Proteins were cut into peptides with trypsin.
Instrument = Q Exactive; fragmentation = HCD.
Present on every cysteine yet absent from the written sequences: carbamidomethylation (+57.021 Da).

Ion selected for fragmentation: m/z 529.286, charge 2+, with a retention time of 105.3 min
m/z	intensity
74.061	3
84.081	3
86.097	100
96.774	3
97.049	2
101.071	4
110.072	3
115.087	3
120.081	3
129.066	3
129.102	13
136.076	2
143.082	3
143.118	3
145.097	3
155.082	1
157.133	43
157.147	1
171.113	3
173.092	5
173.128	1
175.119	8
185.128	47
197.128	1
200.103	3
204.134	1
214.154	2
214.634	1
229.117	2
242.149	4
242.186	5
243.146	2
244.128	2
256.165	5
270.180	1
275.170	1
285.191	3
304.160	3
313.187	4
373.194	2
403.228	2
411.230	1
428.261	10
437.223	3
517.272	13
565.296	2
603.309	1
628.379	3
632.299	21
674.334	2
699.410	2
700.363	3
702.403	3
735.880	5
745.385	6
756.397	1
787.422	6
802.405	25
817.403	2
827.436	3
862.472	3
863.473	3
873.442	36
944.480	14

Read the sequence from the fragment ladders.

Charge 2+ and m/z 529.286 put the neutral mass of the precursor at 1056.557 Da.

y ions, from the C-terminus, starting at water plus a proton (19.018):
y1 175.119: +156.101 = R
y2 304.160: +129.041 = maybe E
y3 403.228: +99.068 = V
y4 517.272: +114.044 = N
y5 632.299: +115.027 = D
y6 745.385: +113.086 = L/I
y7 802.405: +57.020 = G
y8 873.442: +71.037 = A
y9 944.480: +71.038 = A
MH+ minus the last y ion: 113.08 = L/I

b ladder, read from the N-terminal end, beginning with a proton (1.007):
b2 185.128: +184.121 = possibly A + L/I
b3 256.165: +71.037 = A
b4 313.187: +57.022 = G

From these steps alone: LAAGLDNV[129.041 Da]R. Leu and Ile weigh the same, so both are written L.

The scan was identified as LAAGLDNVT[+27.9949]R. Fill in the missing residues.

129.041 Da is T[+27.9949], whose residues add up to 129.043.
The peptide's calculated mass is 1056.556 Da.

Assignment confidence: 90%
Explained peaks: 86.097: imm L/I, 101.071: int(AG-CO), 115.087: int(AA-CO), 129.066: int(AG), 143.082: int(AA), 143.118: int(GL-CO), 157.133: a2, 171.113: int(GL), 175.119: y1, 185.128: b2, 200.103: int(AAG), 229.117: int(LD), 242.149: int(AGL), 256.165: b3, 285.191: a4, 304.160: y2, 313.187: b4, 373.194: y6++, 403.228: y3, 437.223: y8++, 517.272: y4, 632.299: y5, 745.385: y6, 802.405: y7, 873.442: y8, 944.480: y9